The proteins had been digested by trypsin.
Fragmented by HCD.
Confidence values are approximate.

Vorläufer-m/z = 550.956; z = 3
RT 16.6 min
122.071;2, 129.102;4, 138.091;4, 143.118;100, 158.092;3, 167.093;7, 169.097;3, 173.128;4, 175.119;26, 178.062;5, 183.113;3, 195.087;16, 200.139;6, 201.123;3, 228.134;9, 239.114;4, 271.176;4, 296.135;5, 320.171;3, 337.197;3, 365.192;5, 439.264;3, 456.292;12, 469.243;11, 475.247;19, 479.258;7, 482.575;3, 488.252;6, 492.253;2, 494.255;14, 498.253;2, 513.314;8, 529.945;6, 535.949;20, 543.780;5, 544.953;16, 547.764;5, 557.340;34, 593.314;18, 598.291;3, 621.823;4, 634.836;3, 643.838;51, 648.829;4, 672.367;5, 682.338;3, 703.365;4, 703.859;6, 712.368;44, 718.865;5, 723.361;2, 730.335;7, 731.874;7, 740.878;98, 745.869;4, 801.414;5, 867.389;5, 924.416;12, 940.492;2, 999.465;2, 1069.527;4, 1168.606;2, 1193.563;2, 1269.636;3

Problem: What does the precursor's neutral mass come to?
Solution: That works out to 1649.846 Da: (m/z − 1.00728) × 3.

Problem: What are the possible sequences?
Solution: (+57.02)-IGHTVEREDTPAIR
Probability correct: 85%

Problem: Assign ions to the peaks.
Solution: a_1 at 143.118, y_1-NH3 at 158.092, int GH-CO at 167.093, int PA at 169.097, int TV-CO at 173.128, y_1 at 175.119, int TV-H2O at 183.113, int GH at 195.087, a_2 at 200.139, int TV at 201.123, b_2 at 228.134, int HT at 239.114, y_2-NH3 at 271.176, int GHT at 296.135, a_3 at 337.197, b_3 at 365.192, y_4-NH3 at 439.264, y_4 at 456.292, y_12³⁺ at 475.247, y_8²⁺ at 479.258, y_13³⁺ at 494.255, y_9²⁺ at 543.780, precursor-H2O³⁺ at 544.953, b_9²⁺ at 547.764, y_5 at 557.340, y_10²⁺ at 593.314, b_10²⁺ at 598.291, y_11-H2O²⁺ at 634.836, y_11²⁺ at 643.838, y_6 at 672.367, b_12²⁺ at 682.338, y_12-H2O²⁺ at 703.365, y_12-NH3²⁺ at 703.859, y_12²⁺ at 712.368, y_13-H2O²⁺ at 731.874, y_13²⁺ at 740.878, y_7 at 801.414, y_8-NH3 at 940.492, y_9-NH3 at 1069.527, y_11-NH3 at 1269.636